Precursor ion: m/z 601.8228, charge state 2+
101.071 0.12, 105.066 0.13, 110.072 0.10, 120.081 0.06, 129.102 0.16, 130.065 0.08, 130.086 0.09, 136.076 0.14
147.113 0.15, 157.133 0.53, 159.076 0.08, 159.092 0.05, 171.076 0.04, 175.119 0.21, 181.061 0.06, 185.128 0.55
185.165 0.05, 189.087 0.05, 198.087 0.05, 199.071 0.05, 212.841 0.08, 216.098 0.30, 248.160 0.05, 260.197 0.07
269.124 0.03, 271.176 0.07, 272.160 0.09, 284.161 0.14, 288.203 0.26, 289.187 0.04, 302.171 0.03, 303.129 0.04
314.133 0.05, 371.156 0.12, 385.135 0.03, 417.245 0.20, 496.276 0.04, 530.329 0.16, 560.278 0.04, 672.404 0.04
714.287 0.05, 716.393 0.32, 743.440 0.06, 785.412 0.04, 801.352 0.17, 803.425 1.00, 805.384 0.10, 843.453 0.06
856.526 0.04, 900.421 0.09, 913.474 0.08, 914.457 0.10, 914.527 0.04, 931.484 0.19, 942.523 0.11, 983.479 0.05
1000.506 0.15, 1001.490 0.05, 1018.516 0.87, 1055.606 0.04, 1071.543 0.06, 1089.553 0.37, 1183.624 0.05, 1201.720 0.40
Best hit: IASQSDAIELR
Confidence in the match: 0.99
Close rivals: n/a
Precursor error: +0.6 ppm
Matched intensity: 64%
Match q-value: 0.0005
Peak labels: y1 +R 175.119, y2 +L 288.203, y3 +E 417.245, y4 +I 530.329, y6 +DA 716.393, y7 +S 803.425, y8 +Q 931.484, y9 +S 1018.516, y10 +A 1089.553, b2 +IA 185.128, b3 +S 272.160, y2-NH3 271.176, y7-H2O 785.412, y8-H2O 913.474, y8-NH3 914.457, y9-H2O 1000.506, y9-NH3 1001.490, y10-H2O 1071.543, a2 157.133, int(AS) 159.076, int(SQ-H2O) 198.087, int(SQ) 216.098, int(SQS) 303.129, imm. Q 101.071

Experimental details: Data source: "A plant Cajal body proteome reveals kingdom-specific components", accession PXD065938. organism=Nicotiana benthamiana. Experimental condition: material: leaf; extract: streptavidin-enriched biotinylated proteins; treatment: biotin labelling; method: Q Exactive HF, top7; pooled peak list. The proteins underwent trypsin digestion. The peak lists were processed by MaxQuant, which moves fragments of known charge to their 1+ m/z.